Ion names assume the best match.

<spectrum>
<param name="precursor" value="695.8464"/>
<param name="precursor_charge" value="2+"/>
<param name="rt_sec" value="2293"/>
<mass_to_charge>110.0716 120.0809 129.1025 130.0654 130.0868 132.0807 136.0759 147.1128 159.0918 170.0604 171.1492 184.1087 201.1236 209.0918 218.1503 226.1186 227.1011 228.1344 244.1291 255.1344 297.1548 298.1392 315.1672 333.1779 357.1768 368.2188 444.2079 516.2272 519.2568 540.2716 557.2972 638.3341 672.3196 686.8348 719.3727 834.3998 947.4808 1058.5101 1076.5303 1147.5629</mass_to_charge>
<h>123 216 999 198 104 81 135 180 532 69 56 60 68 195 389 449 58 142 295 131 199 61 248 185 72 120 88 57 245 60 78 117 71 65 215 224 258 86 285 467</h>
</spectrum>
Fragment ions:
147.1128,y1
218.1503,y2
333.1779,y3
519.2568,y4
719.3727,y6
834.3998,y7
947.4808,y8
1076.5303,y9
1147.5629,y10
638.3341,y11^2+
244.1291,b2
315.1672,b3
444.2079,b4
557.2972,b5
672.3196,b6
1058.5101,b9
129.1025,y1-H2O
130.0868,y1-NH3
201.1236,y2-NH3
226.1186,b2-H2O
227.1011,b2-NH3
297.1548,b3-H2O
298.1392,b3-NH3
540.2716,b5-NH3
686.8348,parent-H2O^2+
159.0918,immonium W
Candidate sequences:
#1 DKAELDSLWDAK 99%
Theoretical neutral mass: 1389.6776 Da
Matched intensity: 78%
Cleavages seen: 10 of 11
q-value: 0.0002
Observed mass: 1389.678 Da

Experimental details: Digestion enzyme: trypsin. Instrument: Q Exactive; fragmentation: HCD.